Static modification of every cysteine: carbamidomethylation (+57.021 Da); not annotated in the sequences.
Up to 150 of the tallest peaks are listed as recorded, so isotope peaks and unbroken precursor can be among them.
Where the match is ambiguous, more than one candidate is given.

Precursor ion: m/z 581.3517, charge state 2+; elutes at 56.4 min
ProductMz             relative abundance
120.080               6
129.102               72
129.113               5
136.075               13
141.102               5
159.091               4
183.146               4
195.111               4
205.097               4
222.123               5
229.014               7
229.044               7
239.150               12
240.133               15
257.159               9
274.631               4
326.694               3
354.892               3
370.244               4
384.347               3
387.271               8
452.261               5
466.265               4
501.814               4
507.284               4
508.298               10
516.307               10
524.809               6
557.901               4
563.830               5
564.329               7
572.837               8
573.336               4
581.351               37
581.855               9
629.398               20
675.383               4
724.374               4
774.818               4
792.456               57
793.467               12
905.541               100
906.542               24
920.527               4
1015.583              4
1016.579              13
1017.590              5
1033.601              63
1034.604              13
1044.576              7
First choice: KQLYLERVL
Confidence: very high, 99%
Elemental formula: C54H92N14O14
Mass error: -2.5 ppm
Share of listed intensity explained: 70%
Cleavages seen: 7 of 8
Residues whose order the peaks leave open: V8-L9
Peak identities: 387.27 [y3], 516.31 [y4], 629.40 [y5], 792.46 [y6], 905.54 [y7], 1033.60 [y8], 257.16 [b2], 370.24 [b3], 466.27 [b7(2+)], 1015.58 [y8-H2O], 1016.58 [y8-NH3], 508.30 [y8-H2O(2+)], 239.15 [b2-H2O], 240.13 [b2-NH3], 507.28 [b8-NH3(2+)], 572.84 [precursor-NH3(2+)], 581.35 [precursor(2+)], 129.11 [imm. R], 136.08 [imm. Y], 573.34 [precursor-NH3(2+)+i], 581.86 [precursor(2+)+i], 906.54 [y7+i], 1017.59 [y8-NH3+i], 1034.60 [y8+i]

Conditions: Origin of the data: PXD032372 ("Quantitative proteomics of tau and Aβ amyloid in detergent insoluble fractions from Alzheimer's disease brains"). The sample was sourced from Homo sapiens. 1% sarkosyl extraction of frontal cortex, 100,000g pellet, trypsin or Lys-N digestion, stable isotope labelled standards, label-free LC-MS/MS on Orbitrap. Sample conditions: material: frontal cortex; clinical group: Alzheimer's disease. Digestion of the proteins employed Lys-N. Spectra were recorded on Orbitrap Eclipse using HCD fragmentation.